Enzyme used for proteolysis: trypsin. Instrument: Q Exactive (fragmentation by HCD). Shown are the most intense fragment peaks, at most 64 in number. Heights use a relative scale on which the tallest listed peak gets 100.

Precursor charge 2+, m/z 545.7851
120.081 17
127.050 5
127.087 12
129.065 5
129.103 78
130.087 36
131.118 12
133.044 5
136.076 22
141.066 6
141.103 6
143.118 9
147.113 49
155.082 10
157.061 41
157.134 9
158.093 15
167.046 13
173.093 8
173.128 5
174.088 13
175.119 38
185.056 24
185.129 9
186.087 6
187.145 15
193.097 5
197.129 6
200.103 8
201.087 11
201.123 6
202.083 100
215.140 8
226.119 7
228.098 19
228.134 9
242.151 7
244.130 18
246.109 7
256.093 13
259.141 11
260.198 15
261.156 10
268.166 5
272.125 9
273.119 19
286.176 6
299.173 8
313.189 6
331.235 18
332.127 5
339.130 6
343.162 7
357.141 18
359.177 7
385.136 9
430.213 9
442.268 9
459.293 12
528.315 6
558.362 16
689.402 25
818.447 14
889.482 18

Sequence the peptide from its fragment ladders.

At charge 2+, a precursor m/z of 545.7851 gives a neutral mass of 1089.556 Da.

y ladder from the C-terminus, baseline water + proton = 19.018:
y1 147.113: +128.095 = K
y2 260.198: +113.085 = L/I
y3 331.235: +71.037 = A
y4 459.293: +128.058 = Q
y5 558.362: +99.069 = V
y6 689.402: +131.040 = M
y7 818.447: +129.045 = E
y8 889.482: +71.035 = A
Step from the final y ion to the whole peptide (MH+): 201.08 = a gap, perhaps N + S

b ladder from the N-terminus, baseline proton = 1.007:
b2 202.083: +201.076 = a gap, perhaps N + S
b3 273.119: +71.036 = A

Reading, N- to C-terminus: [201.076 Da]AEMVQALK (unresolved stretches are given as masses). Any L could be I.

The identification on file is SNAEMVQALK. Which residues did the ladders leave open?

SN accounts for the 201.076 gap (calc. 201.075).
The whole peptide comes to 1089.549 Da, against 1089.556 measured.

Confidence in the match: 99%
Marked peaks: y1 at 147.113 | y2 at 260.198 | y3 at 331.235 | y4 at 459.293 | y5 at 558.362 | y6 at 689.402 | y7 at 818.447 | y8 at 889.482 | b2 at 202.083 | b3 at 273.119 | y1-H2O at 129.103 | y1-NH3 at 130.087 | y4-NH3 at 442.268 | b2-NH3 at 185.056 | b3-NH3 at 256.093 | b4-NH3 at 385.136 | a2 at 174.088 | int AL-CO at 157.134 | int NA-CO at 158.093 | int AE-CO at 173.093 | int AL at 185.129 | int NA at 186.087 | int QA at 200.103 | int AE at 201.087 | int VQ at 228.134 | int VQA at 299.173 | int QAL at 313.189 | int AEM at 332.127 | int MVQ at 359.177 | int MVQA at 430.213